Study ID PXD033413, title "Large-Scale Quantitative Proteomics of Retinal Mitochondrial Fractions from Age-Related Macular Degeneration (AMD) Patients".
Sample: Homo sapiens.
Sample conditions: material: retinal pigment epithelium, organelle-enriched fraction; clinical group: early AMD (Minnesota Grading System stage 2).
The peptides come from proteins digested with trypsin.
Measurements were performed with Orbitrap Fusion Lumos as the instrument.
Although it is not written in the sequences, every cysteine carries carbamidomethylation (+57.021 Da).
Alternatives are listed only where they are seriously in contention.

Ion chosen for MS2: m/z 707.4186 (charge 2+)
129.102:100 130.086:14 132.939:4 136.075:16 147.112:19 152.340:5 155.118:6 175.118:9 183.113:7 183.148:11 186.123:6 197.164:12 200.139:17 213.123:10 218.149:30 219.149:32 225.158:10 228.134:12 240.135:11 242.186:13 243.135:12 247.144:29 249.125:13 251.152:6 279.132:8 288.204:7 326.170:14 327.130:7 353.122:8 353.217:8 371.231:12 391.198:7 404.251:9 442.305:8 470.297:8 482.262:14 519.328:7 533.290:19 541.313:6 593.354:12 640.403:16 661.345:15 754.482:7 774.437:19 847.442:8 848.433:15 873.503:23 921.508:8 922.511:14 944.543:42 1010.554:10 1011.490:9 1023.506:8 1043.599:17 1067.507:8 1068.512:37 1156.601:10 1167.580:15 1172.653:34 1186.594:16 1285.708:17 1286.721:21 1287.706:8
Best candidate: KLEVAVLQESVAK (prob. 99%)
Mods: none
Formula: C63H112N16O20
Monoisotopic mass: 1412.8239 Da
Error: -0.9 ppm
Backbone bonds with an ion: 10 of 12
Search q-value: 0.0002
Measured neutral mass: 1412.823 Da
Annotation:
- y1-18, 129.102
- y9, 944.543
- y11, 1172.653
- y2, 218.149
- y8, 873.503
- y7, 774.437
- y5, 533.290
- y1, 147.112
- y2-18, 200.139
- y10, 1043.599
- b6, 640.403
- y6, 661.345
- y1-17, 130.086
- b2, 242.186
- b3, 371.231
- b2-17, 225.158
- y4, 404.251
- b3-18, 353.217
- b4, 470.297
- a4, 442.305